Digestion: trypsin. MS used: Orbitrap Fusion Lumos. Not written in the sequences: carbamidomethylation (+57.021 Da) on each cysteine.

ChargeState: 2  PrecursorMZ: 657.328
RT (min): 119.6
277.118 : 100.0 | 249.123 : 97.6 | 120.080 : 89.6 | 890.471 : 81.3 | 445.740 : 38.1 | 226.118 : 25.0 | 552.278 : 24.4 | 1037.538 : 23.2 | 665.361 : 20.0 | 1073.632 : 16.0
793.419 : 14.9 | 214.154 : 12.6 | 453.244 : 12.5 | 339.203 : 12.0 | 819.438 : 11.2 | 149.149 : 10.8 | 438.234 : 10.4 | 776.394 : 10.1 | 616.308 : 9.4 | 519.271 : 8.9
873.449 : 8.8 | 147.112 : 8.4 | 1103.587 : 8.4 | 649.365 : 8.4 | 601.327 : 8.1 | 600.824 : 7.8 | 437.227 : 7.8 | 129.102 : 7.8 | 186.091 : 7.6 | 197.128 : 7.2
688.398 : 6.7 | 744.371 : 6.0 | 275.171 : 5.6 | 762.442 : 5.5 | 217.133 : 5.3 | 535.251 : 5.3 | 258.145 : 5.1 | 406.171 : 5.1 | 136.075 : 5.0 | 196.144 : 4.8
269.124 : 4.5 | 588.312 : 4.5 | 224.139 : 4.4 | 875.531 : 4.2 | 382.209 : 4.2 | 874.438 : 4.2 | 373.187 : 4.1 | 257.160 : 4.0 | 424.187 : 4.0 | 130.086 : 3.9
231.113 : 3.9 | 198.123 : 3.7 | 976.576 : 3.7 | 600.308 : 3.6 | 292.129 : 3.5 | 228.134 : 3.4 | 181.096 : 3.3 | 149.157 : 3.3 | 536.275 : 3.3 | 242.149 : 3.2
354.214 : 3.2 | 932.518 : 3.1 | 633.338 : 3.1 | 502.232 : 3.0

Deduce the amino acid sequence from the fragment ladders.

Precursor: m/z 657.328; charge: 2+; neutral mass: 1312.641 Da.

y series, read from the C-terminus, beginning at water plus a proton (19.018):
y1 147.112: +128.094 = K
y2 275.171: +128.059 = Q
y3 438.234: +163.063 = Y
y4 552.278: +114.044 = N
y5 665.361: +113.083 = L/I
y6 793.419: +128.058 = Q
y7 890.471: +97.052 = P
y8 1037.538: +147.067 = F
Delta (MH+ - last y): 276.11 = possibly E + F

Start at 1.007 (a proton) and follow the b series from the N-terminus:
b2 277.118: +276.111 = possibly E + F
b3 424.187: +147.069 = F

So far the sequence reads <276.111>FPQLNYQK, with masses in place of the unread parts. L stands for leucine or isoleucine, which have the same mass.

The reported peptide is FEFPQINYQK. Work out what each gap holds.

FE weighs 276.111, for the gap of 276.111.
Total: 1312.645 Da calculated, 1312.641 Da from the precursor.

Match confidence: firm
What each peak is: 147.112 (y1), 275.171 (y2), 438.234 (y3), 552.278 (y4), 665.361 (y5), 793.419 (y6), 890.471 (y7), 445.740 (y7++), 1037.538 (y8), 519.271 (y8++), 277.118 (b2), 424.187 (b3), 129.102 (y1-H2O), 130.086 (y1-NH3), 257.160 (y2-H2O), 258.145 (y2-NH3), 535.251 (y4-NH3), 776.394 (y6-NH3), 873.449 (y7-NH3), 437.227 (y7-NH3++), 406.171 (b3-H2O), 744.371 (b6-H2O), 249.123 (a2), 198.123 (PQ-CO internal), 214.154 (QI-CO internal), 226.118 (PQ internal), 228.134 (IN internal), 242.149 (QI internal), 292.129 (YQ internal), 339.203 (PQI internal), 373.187 (FPQ internal), 453.244 (PQIN internal), 502.232 (EFPQ internal), 616.308 (PQINY internal), 120.080 (immonium F), 136.075 (immonium Y)